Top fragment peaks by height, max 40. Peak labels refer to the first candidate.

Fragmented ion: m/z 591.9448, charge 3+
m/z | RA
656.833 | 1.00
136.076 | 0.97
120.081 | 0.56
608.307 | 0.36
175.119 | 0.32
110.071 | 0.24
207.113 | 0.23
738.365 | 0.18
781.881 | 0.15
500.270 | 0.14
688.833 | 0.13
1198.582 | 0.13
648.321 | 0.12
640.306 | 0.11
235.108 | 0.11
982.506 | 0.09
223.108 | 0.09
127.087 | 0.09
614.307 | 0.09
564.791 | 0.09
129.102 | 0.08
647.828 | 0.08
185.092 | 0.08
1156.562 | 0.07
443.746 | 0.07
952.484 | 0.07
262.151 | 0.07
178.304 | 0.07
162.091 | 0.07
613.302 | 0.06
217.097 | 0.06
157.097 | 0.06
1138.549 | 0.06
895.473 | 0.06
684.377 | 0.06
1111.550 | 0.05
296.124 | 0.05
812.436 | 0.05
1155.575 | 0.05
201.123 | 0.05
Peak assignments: 175.119 is y1, 640.306 is y10²⁺, 688.833 is y11²⁺, 235.108 is b2, 684.377 is y5-NH3, 812.436 is y6-NH3, 608.307 is y10-CH4SO²⁺, 656.833 is y11-CH4SO²⁺, 217.097 is b2-H2O, 207.113 is a2, 157.097 is int(PS-CO), 185.092 is int(PS), 120.081 is imm F, 136.076 is imm Y
Putative peptide: FSYPSESM[+15.9949]QQELRR - very likely, 90%
PTMs: oxidation on M8 | Chemical formula: C75H116N22O26S | Calculated monoisotopic mass: 1772.8152 Da | Share of listed intensity explained: 63% | Bond coverage: 4 of 13 | From protein: Fructose-bisphosphate aldolase (O3P69_001657, A0AAW0UYP4) | Protein positions: 5-18 | Species: Scylla paramamosain | Precursor neutral mass: 1772.813 Da | Cleavage: one end was not made by the enzyme

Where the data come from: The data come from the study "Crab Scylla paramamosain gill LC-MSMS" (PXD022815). The analysed material came from Scylla paramamosain. Proteins were digested with trypsin. Fragmentation: HCD; instrument: Orbitrap Fusion Lumos.